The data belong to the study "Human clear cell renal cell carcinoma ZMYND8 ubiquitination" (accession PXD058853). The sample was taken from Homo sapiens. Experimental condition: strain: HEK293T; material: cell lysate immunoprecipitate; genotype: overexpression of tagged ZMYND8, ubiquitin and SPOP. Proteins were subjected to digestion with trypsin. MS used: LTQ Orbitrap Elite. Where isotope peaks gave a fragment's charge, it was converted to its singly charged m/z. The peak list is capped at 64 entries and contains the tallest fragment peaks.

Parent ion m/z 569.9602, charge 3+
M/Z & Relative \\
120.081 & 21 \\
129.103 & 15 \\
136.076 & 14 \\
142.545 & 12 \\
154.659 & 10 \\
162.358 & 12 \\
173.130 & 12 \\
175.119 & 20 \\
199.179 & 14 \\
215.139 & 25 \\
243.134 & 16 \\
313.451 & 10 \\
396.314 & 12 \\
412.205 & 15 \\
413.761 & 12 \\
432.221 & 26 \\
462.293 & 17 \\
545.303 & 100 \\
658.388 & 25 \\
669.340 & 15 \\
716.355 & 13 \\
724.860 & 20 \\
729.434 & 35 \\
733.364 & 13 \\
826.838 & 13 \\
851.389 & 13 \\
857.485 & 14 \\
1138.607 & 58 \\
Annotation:
175.119 y1
432.221 y3
545.303 y4
658.388 y5
729.434 y6
857.485 y7
669.340 y11^2
733.364 y12^2
243.134 b2
851.389 b7
724.860 y12-17^2
215.139 a2
Peptide call: LEQDHDLQAILQER (confidence 99%)
Modifications: none | Precursor mass error: +0.0 ppm | Share of listed intensity explained: 56% | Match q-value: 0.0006 | Observed mass: 1706.859 Da | Cleavage: one end was not made by the enzyme | Stretches of unproven order: L1-E2, D4-L7, Q12-E13